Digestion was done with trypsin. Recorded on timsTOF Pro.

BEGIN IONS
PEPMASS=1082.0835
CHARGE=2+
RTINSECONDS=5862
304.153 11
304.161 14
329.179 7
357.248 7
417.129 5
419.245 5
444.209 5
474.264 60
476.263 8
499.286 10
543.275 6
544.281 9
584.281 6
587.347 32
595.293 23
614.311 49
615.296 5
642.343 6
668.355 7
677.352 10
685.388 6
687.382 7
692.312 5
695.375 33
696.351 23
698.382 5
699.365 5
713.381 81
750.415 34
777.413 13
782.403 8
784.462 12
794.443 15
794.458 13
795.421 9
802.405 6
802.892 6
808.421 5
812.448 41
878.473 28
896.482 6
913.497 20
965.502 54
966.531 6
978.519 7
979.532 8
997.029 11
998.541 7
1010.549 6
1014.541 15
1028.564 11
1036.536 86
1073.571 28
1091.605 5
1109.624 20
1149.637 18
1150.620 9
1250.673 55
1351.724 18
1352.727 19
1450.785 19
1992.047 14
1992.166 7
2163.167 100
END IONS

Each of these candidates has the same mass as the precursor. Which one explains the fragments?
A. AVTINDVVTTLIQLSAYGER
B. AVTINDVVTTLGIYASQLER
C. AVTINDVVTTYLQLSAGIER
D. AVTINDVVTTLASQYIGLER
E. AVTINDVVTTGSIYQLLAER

D, namely AVTINDVVTTLASQYIGLER. Matching b and y ions: 14 for A, 14 for B, 13 for C, 18 for D and 12 for E.

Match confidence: 99%
Annotation:
* 304.161 = y_2
* 474.264 = y_4
* 587.347 = y_5
* 750.415 = y_6
* 878.473 = y_7
* 965.502 = y_8
* 1036.536 = y_9
* 1149.637 = y_10
* 1250.673 = y_11
* 1351.724 = y_12
* 1450.785 = y_13
* 997.029 = y_18^2
* 499.286 = b_5
* 614.311 = b_6
* 713.381 = b_7
* 812.448 = b_8
* 913.497 = b_9
* 1014.541 = b_10
* 695.375 = b_7-H2O
* 696.351 = b_7-NH3
* 794.443 = b_8-H2O
* 795.421 = b_8-NH3
* 896.482 = b_9-NH3
* 1109.624 = b_11-H2O
* 685.388 = a_7
* 1073.571 = precursor-NH3^2
* 2163.167 = precursor
* 329.179 = internal TIN
* 444.209 = internal TIND
* 1352.727 = y_12 iso1